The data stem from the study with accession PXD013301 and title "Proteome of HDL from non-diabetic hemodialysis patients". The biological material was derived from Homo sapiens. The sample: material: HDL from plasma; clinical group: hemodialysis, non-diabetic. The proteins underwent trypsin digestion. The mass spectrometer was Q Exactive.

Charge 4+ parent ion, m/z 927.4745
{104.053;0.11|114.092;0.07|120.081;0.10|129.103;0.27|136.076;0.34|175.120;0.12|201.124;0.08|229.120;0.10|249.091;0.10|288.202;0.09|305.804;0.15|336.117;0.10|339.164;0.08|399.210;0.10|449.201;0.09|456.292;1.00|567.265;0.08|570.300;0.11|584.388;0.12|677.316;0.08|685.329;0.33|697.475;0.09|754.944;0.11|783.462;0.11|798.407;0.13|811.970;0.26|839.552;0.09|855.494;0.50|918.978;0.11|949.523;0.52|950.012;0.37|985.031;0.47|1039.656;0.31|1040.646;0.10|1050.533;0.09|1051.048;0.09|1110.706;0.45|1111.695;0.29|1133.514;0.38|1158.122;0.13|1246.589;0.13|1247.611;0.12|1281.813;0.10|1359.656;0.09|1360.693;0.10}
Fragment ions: {"Imm-M": 104.053, "Imm-Y": 136.076, "y1": 175.120, "internal IS": 201.124, "internal ID": 229.120, "internal M(ox)T": 249.091, "y2": 288.202, "internal GYD": 336.117, "internal DLGY": 449.201, "y4": 456.292, "b11++": 567.265, "b6": 570.300, "y5": 584.388, "b7": 685.329, "y6": 697.475, "y15++": 754.944, "y16++": 783.462, "b8": 798.407, "y17++": 811.970, "y8": 839.552, "y18++": 855.494, "y20++": 949.523, "y21++": 985.031, "y10": 1039.656, "y11": 1110.706, "b11": 1133.514, "b12": 1246.589}
Likeliest peptide: GRDGAIDLGYDLLM(ox)TMAGMSGGPMGLAISAALKPALR
Confidence in the match: 65%
Competing matches: GRDGAIDLGYDLLMTM(ox)AGMSGGPMGLAISAALKPALR - 30%
Protein match: Apolipoprotein F (APOF, Q13790); Location: 214-250; Precursor neutral mass: 3705.869 Da